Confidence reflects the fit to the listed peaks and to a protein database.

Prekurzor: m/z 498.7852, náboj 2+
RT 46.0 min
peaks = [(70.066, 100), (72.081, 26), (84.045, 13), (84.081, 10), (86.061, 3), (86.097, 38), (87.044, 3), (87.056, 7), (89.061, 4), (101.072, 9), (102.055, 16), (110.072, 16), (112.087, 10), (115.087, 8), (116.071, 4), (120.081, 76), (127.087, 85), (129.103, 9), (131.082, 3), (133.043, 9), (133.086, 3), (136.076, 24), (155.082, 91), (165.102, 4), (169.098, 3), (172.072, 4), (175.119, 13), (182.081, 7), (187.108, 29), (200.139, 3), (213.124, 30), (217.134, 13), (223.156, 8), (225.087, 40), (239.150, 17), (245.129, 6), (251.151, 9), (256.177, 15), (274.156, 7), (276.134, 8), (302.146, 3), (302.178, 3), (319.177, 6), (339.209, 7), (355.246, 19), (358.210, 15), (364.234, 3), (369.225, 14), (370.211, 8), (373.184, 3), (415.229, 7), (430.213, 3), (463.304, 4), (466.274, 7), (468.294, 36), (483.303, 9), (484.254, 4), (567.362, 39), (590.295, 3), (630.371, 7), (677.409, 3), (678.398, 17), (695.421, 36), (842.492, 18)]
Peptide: GPFQVVRPP
Conf.: 99%
Modified residues: none; Calculated monoisotopic mass: 995.5553 Da
Matched peaks:
  70.066 imm P
  155.082 b2
  127.087 a2
  120.081 imm F
  567.362 y5
  695.421 y6
  468.294 y4
  213.124 y2
  72.081 imm V
  355.246 internal VVR
  842.492 y7
  678.398 y6-17
  256.177 internal VR
  369.225 y3
  84.045 imm Q-17
  217.134 internal PF-28
  112.087 imm R-17
  483.303 internal QVVR
  101.072 imm Q
  276.134 internal FQ
  274.156 a3
  245.129 internal PF
  116.071 y1
  430.213 b4

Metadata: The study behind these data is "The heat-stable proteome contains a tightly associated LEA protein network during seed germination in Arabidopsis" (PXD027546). The sample material stems from Arabidopsis thaliana. Conditions of this sample: strain: Col-0; genotype: wild type; extract: heat-stable protein fraction. For digestion, trypsin was used. MS instrument: Q Exactive HF | fragmentation: HCD.